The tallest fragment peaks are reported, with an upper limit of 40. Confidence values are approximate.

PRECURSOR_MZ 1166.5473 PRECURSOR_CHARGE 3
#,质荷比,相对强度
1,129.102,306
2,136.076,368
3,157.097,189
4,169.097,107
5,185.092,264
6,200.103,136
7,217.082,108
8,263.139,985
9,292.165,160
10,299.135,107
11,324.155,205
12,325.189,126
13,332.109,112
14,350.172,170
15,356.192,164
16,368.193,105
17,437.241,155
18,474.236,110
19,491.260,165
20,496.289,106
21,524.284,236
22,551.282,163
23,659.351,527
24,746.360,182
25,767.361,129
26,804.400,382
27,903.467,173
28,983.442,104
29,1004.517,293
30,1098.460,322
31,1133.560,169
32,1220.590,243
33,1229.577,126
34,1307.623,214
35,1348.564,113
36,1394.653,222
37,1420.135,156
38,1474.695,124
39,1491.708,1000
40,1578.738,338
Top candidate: YKAQPAPPELNSESEDYSPSSSETVRSPNSPF - probable, 90%
Modifications: none | Formula: C151H225N39O57 | Monoisotopic mass: 3496.5907 Da | Matched intensity: 80% | Bond coverage: 14 of 31 | Species: Homo sapiens | Observed mass: 3496.620 Da | Order not fixed by the main ion series: Y1-K2, A3-Q4, P5-A6, P7-Y17, R26-N29, P31-F32
Peak assignments: y14 = 1491.708 | y2 = 263.139 | b6 = 659.351 | y7 = 804.400 | imm Y = 136.076 | y15 = 1578.738 | y9 = 1004.517 | int(SP) = 185.092 | y11 = 1220.590 | y13 = 1394.653 | y12 = 1307.623 | int(PPE) = 324.155 | int(SP-28) = 157.097 | y14(2+) = 746.360 | y8 = 903.467 | y3 = 350.172 | y10 = 1133.560 | b4 = 491.260 | int(PPELN) = 551.282 | b2 = 292.165 | y26(2+) = 1420.135 | int(PPEL) = 437.241 | int(AQ) = 200.103 | int(SED) = 332.109 | b4-17 = 474.236 | int(SE) = 217.082 | int(SPN) = 299.135 | int(PA) = 169.097 | int(AQPA) = 368.193

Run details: Origin (species): Homo sapiens. Recorded for this sample: material: breast tumour tissue (FFPE) spiked with super-SILAC mix. Dissociation method: HCD.